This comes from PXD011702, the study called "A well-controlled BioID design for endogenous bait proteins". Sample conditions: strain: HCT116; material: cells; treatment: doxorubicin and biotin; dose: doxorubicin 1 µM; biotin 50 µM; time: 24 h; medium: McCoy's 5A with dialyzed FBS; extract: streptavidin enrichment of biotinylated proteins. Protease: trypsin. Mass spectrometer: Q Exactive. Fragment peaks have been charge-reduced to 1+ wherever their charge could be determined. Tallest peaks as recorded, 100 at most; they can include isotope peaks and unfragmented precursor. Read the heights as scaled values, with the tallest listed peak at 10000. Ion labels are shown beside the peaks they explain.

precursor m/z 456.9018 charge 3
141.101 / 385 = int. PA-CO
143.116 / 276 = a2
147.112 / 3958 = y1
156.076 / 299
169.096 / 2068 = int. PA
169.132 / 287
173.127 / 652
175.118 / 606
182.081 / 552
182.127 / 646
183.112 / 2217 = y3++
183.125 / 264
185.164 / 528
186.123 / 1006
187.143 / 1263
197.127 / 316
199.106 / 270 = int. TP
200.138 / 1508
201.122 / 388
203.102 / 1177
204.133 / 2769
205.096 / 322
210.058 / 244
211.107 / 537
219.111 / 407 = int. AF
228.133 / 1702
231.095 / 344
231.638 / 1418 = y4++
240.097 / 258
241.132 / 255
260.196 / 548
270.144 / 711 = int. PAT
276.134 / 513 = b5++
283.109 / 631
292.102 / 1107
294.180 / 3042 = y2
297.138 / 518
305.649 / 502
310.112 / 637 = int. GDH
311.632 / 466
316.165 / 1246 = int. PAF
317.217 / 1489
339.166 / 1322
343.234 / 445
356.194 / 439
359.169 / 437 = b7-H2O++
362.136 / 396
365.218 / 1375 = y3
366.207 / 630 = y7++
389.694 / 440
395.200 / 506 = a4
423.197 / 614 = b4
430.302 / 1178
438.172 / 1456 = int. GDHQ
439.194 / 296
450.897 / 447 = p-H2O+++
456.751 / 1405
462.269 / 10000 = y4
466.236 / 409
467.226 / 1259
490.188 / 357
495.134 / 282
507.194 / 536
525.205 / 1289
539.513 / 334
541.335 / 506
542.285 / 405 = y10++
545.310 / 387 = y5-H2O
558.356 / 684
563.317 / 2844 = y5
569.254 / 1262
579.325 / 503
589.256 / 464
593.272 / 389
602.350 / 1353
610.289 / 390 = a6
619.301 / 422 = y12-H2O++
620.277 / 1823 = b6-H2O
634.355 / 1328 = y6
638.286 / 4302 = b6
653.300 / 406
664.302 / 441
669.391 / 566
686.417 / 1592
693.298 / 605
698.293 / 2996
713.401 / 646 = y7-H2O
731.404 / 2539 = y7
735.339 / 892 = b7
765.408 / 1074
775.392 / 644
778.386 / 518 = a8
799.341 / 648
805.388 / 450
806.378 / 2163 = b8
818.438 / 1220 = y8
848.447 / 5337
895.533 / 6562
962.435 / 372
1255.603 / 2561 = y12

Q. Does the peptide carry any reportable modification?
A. No, none.

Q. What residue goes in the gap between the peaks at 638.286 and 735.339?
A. The peaks are 97.053 apart, matching proline (P) with residue mass 97.053.

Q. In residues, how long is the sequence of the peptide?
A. 13 amino acid residues.

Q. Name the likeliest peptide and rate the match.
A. LGDHQSPATPAFK
Probability: 99%

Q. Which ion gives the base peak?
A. m/z 462.269 is labelled y4, which refers to the last 4 residues (PAFK), charge 1+.